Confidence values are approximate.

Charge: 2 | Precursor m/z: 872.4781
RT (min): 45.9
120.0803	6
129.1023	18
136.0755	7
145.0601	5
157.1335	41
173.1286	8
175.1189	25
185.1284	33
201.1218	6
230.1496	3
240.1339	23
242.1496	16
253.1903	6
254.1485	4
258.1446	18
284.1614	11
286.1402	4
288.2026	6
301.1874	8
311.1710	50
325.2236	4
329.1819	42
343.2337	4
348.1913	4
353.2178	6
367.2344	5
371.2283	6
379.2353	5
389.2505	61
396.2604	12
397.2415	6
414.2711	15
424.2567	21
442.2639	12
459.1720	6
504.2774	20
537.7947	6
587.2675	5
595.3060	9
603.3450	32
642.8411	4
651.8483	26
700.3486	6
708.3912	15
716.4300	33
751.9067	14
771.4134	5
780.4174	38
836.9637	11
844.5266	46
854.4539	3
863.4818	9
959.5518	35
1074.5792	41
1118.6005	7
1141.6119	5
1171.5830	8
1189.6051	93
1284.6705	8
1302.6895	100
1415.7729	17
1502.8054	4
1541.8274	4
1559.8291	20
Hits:
* ALGSILDDDKIVDTLR (99%)
Modifications: none
Error: +0.1 ppm
Measured neutral mass: 1742.942 Da
Order not fixed by the main ion series: none
Identified fragments: 175.1189 y1, 288.2026 y2, 389.2505 y3, 504.2774 y4, 603.3450 y5, 716.4300 y6, 844.5266 y7, 959.5518 y8, 1074.5792 y9, 537.7947 y9^2, 1189.6051 y10, 595.3060 y10^2, 1302.6895 y11, 651.8483 y11^2, 1415.7729 y12, 708.3912 y12^2, 1502.8054 y13, 751.9067 y13^2, 1559.8291 y14, 780.4174 y14^2, 836.9637 y15^2, 185.1284 b2, 242.1496 b3, 329.1819 b4, 442.2639 b5, 1141.6119 b11, 1284.6705 y11-18, 642.8411 y11-18^2, 1541.8274 y14-18, 771.4134 y14-18^2, 311.1710 b4-18, 424.2567 b5-18, 157.1335 a2, 301.1874 a4, 414.2711 a5, 145.0601 internal GS, 173.1286 internal SI-28, 201.1218 internal SI, 240.1339 internal LGS-18, 258.1446 internal LGS, 371.2283 internal LGSI, 459.1720 internal LDDD

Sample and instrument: The sample: run type: standard. Peptide fragmentation: HCD. No biological sample was used; the peptides were synthesised.